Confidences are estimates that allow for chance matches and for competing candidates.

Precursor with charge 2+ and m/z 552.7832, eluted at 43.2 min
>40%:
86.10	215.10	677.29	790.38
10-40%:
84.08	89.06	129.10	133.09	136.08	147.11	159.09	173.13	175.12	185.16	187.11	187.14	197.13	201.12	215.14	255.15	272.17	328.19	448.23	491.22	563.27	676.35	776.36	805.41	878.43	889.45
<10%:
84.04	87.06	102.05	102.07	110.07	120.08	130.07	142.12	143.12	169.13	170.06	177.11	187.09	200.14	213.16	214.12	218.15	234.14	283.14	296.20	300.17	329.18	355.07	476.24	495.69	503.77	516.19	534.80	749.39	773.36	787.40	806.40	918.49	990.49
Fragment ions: Imm-E-H2O 84.04, Imm-K-NH3 84.08, Imm-L/I 86.10, Imm-N 87.06, Imm-E 102.05, y(1)-H2O 129.10, y(1) 147.11, Imm-W 159.09, y(2) 234.14, a(2) 272.17, b(2) 300.17, y(5) 476.24, y(8)-H2O 787.40, y(8) 805.41, y(9) 918.49
Best candidate: WLELSGANSK [fairly confident, 90%]
PTMs: none
Monoisotopic mass: 1103.5611 Da
Mass error: -8.4 ppm
Intensity explained: 27%
From protein: Plexin-A4 (Plxna4, Q80UG2)
Species: Mus musculus

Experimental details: Biological source: Mus musculus. Recorded for this sample: medium: heavy lysine (13C6-lysine) diet. Digestion: trypsin. How were the spectra acquired? On Q Exactive, using HCD.